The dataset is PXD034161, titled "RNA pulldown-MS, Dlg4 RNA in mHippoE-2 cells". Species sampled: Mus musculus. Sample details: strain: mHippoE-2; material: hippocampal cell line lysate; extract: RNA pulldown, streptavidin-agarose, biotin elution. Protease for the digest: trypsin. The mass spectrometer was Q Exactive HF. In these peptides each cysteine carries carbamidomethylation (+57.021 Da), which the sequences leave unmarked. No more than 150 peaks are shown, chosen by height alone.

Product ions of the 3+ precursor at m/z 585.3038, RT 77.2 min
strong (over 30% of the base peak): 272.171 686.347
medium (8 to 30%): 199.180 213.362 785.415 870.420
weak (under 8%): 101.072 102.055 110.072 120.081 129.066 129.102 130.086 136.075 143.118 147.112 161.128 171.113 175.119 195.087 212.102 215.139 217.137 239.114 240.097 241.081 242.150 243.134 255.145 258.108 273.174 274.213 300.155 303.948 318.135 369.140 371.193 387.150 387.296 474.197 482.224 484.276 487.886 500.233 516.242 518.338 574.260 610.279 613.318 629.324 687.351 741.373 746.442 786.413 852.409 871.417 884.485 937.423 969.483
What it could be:
1. AGLELEQEVVGLEDPR [99%]
Elemental formula: C75H124N20O28
Calculated monoisotopic mass: 1752.8894 Da
Cleavages seen: 13 of 15
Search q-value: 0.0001
Source protein: Nestin (Nes, Q6P5H2)
Organism: Mus musculus
Annotated peaks: 175.119 is y1; 272.171 is y2; 516.242 is y4; 629.324 is y5; 686.347 is y6; 785.415 is y7; 884.485 is y8; 129.066 is b2; 242.150 is b3; 371.193 is b4; 484.276 is b5; 613.318 is b6; 741.373 is b7; 870.420 is b8; 969.483 is b9; 255.145 is y2-NH3; 852.409 is b8-H2O; 101.072 is a2; 143.118 is int(GL-CO); 171.113 is int(GL); 215.139 is int(LE-CO); 240.097 is int(EQ-H2O); 243.134 is int(LE); 258.108 is int(EQ); 300.155 is int(GLE); 369.140 is int(EQE-H2O); 387.150 is int(EQE); 500.233 is int(ELEQ); 102.055 is imm E; 273.174 is y2 isotope; 687.351 is y6 isotope; 786.413 is y7 isotope; 871.417 is b8 isotope